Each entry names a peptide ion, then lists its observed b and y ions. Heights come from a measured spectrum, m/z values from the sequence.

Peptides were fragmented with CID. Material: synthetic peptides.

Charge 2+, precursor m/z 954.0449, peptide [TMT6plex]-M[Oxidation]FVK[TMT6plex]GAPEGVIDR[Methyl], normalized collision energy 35
[1718.955]=80 b(12)
[1603.928]=3 b(11)
[1530.884]=23 y(12)
[1490.844]=7 b(10)
[1391.776]=3 b(9)
[1383.816]=15 y(11)
[1334.754]=56 b(8)
[1284.747]=31 y(10)
[1205.712]=1 b(7)
[1108.659]=53 b(6)
[1037.622]=13 b(5)
[980.600]=25 b(4)
[927.489]=85 y(9)
[870.468]=21 y(8)
[859.981]=39 b(12)++
[802.468]=16 b(11)++
[799.431]=75 y(7)
[765.946]=55 y(12)++
[745.926]=16 b(10)++
[702.378]=4 y(6)
[696.391]=8 b(9)++
[692.411]=15 y(11)++
[667.881]=10 b(8)++
[642.877]=9 y(10)++
[623.342]=14 b(3)
[603.359]=3 b(7)++
[573.336]=100 y(5)
[554.833]=6 b(6)++
[524.274]=8 b(2)
[516.314]=4 y(4)
[464.248]=1 y(9)++
[417.246]=6 y(3)
[400.219]=1 y(7)++
[377.206]=8 b(1)
[351.693]=1 y(6)++
[304.162]=1 y(2)

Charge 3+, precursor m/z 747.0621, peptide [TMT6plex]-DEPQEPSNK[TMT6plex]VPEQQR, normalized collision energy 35
[1411.786]=4 y(10)
[1126.521]=2 b(8)
[1033.034]=19 b(14)++
[1012.478]=3 b(7)
[969.004]=7 b(13)++
[947.995]=30 y(14)++
[904.975]=22 b(12)++
[883.473]=100 y(13)++
[840.454]=3 b(11)++
[834.947]=3 y(12)++
[828.394]=66 b(5)
[791.927]=70 b(10)++
[770.918]=5 y(11)++
[756.400]=11 y(6)
[742.393]=2 b(9)++
[706.396]=88 y(10)++
[699.351]=15 b(4)
[657.331]=52 y(5)
[614.354]=5 y(8)++
[571.292]=4 b(3)
[560.279]=2 y(4)
[557.333]=7 y(7)++
[474.240]=48 b(2)
[431.236]=18 y(3)
[345.197]=31 b(1)
[303.178]=2 y(2)

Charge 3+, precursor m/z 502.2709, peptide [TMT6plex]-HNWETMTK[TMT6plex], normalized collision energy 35
[897.442]=7 b(5)
[838.454]=8 y(5)
[796.394]=18 b(4)
[709.412]=45 y(4)
[667.351]=12 b(3)
[608.364]=38 y(3)
[569.792]=2 y(7)++
[565.269]=19 b(7)++
[514.745]=18 b(6)++
[512.770]=2 y(6)++
[481.272]=23 b(2)
[477.323]=100 y(2)
[449.224]=85 b(5)++
[419.731]=3 y(5)++
[398.701]=83 b(4)++
[376.276]=50 y(1)
[367.229]=8 b(1)
[355.209]=9 y(4)++
[334.179]=38 b(3)++
[304.686]=7 y(3)++
[241.140]=1 b(2)++
[239.165]=2 y(2)++

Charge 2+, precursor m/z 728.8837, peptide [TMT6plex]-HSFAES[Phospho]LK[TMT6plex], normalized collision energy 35
[1090.538]=10 y(7)
[1081.492]=6 b(7)
[1003.506]=9 y(6)
[968.408]=4 b(6)
[856.438]=12 y(5)
[801.409]=33 b(5)
[785.401]=4 y(4)
[672.367]=72 b(4)
[656.358]=28 y(3)
[601.330]=100 b(3)
[545.773]=7 y(7)++
[541.250]=36 b(7)++
[502.257]=2 y(6)++
[489.360]=64 y(2)
[454.261]=16 b(2)
[428.723]=5 y(5)++
[401.208]=4 b(5)++
[393.204]=3 y(4)++
[376.276]=51 y(1)
[367.229]=23 b(1)

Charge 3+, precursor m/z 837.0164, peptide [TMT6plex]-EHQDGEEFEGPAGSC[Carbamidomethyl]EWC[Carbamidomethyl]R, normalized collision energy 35
[1455.578]=4 y(12)
[1387.596]=18 b(10)
[1330.575]=24 b(9)
[1308.510]=16 y(11)
[1201.532]=11 b(8)
[1179.467]=62 y(10)
[1167.965]=15 b(18)++
[1122.446]=50 y(9)
[1087.950]=17 b(17)++
[1054.464]=21 b(7)
[1025.393]=10 y(8)
[1007.389]=5 y(17)++
[994.910]=19 b(16)++
[954.356]=63 y(7)
[930.389]=4 b(15)++
[925.421]=13 b(6)
[897.334]=23 y(6)
[885.846]=3 y(15)++
[850.373]=3 b(14)++
[810.302]=23 y(5)
[806.857]=18 b(13)++
[796.379]=8 b(5)
[792.814]=9 y(13)++
[778.347]=59 b(12)++
[742.828]=19 b(11)++
[739.357]=13 b(4)
[728.293]=11 y(12)++
[694.302]=59 b(10)++
[665.791]=100 b(9)++
[654.758]=7 y(11)++
[650.271]=9 y(4)
[624.330]=7 b(3)
[601.270]=46 b(8)++
[590.237]=28 y(10)++
[561.726]=46 y(9)++
[527.736]=46 b(7)++
[521.229]=12 y(3)
[513.200]=4 y(8)++
[496.272]=10 b(2)
[463.214]=21 b(6)++
[449.171]=3 y(6)++
[398.693]=4 b(5)++
[370.182]=5 b(4)++
[359.213]=3 b(1)
[335.150]=6 y(2)
[312.669]=1 b(3)++

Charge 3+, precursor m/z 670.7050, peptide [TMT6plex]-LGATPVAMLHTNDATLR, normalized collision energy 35
[1438.747]=1 y(13)
[1242.626]=2 y(11)
[1171.589]=4 y(10)
[1083.643]=48 b(9)
[1040.548]=12 y(9)
[970.559]=41 b(8)
[927.464]=100 y(8)
[918.498]=2 b(16)++
[861.956]=3 b(15)++
[839.519]=48 b(7)
[834.430]=10 y(16)++
[811.432]=7 b(14)++
[805.920]=1 y(15)++
[790.405]=69 y(7)
[775.914]=68 b(13)++
[770.401]=5 y(14)++
[768.482]=18 b(6)
[719.877]=12 y(13)++
[718.400]=8 b(12)++
[689.358]=27 y(6)
[621.817]=23 y(11)++
[610.855]=66 b(10)++
[586.298]=55 y(10)++
[575.315]=13 y(5)
[572.361]=40 b(4)
[520.778]=13 y(9)++
[471.313]=7 b(3)
[464.236]=53 y(8)++
[460.288]=45 y(4)
[400.276]=6 b(2)
[389.251]=3 y(3)
[345.182]=3 y(6)++
[343.254]=6 b(1)
[288.203]=2 y(2)